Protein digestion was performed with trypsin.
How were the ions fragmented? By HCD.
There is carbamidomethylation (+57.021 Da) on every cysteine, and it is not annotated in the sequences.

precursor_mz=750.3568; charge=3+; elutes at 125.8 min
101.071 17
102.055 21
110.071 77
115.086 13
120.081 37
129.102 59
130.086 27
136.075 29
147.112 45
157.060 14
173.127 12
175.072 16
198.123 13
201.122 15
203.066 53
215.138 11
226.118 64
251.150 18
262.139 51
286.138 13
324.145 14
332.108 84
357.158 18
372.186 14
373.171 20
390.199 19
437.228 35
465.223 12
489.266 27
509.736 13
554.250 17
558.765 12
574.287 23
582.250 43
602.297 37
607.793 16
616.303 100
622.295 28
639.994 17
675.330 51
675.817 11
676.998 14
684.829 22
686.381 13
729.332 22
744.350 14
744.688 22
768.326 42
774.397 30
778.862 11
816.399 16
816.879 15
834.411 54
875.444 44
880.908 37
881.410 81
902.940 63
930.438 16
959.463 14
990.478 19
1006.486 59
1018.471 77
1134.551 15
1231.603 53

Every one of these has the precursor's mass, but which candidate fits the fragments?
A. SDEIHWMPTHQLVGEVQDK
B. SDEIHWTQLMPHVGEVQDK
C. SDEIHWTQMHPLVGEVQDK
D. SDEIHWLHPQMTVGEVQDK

It is D, SDEIHWLHPQMTVGEVQDK. Match counts for b and y ions: 15 for A, 15 for B, 15 for C and 24 for D.

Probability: 99%
Assignments:
| m/z | ion |
|---|---|
| 101.071 | immonium Q |
| 102.055 | immonium E |
| 110.071 | immonium H |
| 129.102 | y_1-H2O |
| 130.086 | y_1-NH3 |
| 147.112 | y_1 |
| 173.127 | internal TV-CO |
| 175.072 | a_2 |
| 198.123 | internal PQ-CO |
| 201.122 | internal TV |
| 203.066 | b_2 |
| 226.118 | internal PQ |
| 251.150 | internal IH |
| 262.139 | y_2 |
| 286.138 | internal VGE |
| 324.145 | internal HW |
| 332.108 | b_3 |
| 357.158 | internal PQM |
| 372.186 | y_3-H2O |
| 373.171 | y_3-NH3 |
| 390.199 | y_3 |
| 437.228 | internal IHW |
| 489.266 | y_4 |
| 509.736 | b_8^2 |
| 558.765 | y_10-H2O^2 |
| 574.287 | internal HWLH |
| 582.250 | b_5 |
| 607.793 | y_11-NH3^2 |
| 616.303 | y_11^2 |
| 622.295 | b_10^2 |
| 639.994 | y_16^3 |
| 675.330 | y_6 |
| 684.829 | y_12^2 |
| 729.332 | b_12-H2O^2 |
| 744.350 | parent-H2O^3 |
| 744.688 | parent-NH3^3 |
| 768.326 | b_6 |
| 774.397 | y_7 |
| 778.862 | b_13-H2O^2 |
| 834.411 | y_14^2 |
| 875.444 | y_8 |
| 880.908 | b_15^2 |
| 881.410 | b_7 |
| 902.940 | y_15^2 |
| 930.438 | b_16^2 |
| 990.478 | a_8 |
| 1006.486 | y_9 |
| 1018.471 | b_8 |
| 1134.551 | y_10 |
| 1231.603 | y_11 |